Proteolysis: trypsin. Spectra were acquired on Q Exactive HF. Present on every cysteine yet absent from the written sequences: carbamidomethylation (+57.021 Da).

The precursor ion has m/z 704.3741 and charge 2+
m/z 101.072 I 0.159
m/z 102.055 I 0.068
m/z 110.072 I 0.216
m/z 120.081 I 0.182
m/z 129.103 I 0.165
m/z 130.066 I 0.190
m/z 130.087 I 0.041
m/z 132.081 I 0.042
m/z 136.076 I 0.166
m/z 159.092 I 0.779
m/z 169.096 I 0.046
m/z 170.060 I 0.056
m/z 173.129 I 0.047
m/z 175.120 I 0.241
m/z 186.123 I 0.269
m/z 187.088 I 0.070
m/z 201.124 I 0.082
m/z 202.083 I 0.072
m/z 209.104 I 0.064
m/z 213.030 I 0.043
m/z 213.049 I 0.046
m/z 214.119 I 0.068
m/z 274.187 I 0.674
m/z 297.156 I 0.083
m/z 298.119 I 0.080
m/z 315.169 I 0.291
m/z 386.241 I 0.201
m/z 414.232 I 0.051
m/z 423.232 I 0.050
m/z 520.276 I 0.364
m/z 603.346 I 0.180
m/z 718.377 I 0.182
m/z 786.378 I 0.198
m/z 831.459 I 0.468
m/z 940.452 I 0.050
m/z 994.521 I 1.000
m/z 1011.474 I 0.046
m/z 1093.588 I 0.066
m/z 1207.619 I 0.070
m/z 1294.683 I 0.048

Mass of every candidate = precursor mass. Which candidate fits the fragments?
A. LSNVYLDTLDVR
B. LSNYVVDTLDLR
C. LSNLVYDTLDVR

The answer is A. b and y ions with a match: 11 for A, 7 for B and 9 for C.

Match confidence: strong, 90%
Interpreted peaks: 175.120 is y(1)+, 274.187 is y(2)+, 603.346 is y(5)+, 718.377 is y(6)+, 831.459 is y(7)+, 994.521 is y(8)+, 1093.588 is y(9)+, 1207.619 is y(10)+, 201.124 is b(2)+, 315.169 is b(3)+, 414.232 is b(4)+, 297.156 is b(3)-H2O+, 173.129 is a(2)+, 386.241 is a(4)+, 186.123 is int(NV-CO), 202.083 is int(SN), 214.119 is int(NV), 136.076 is immonium Y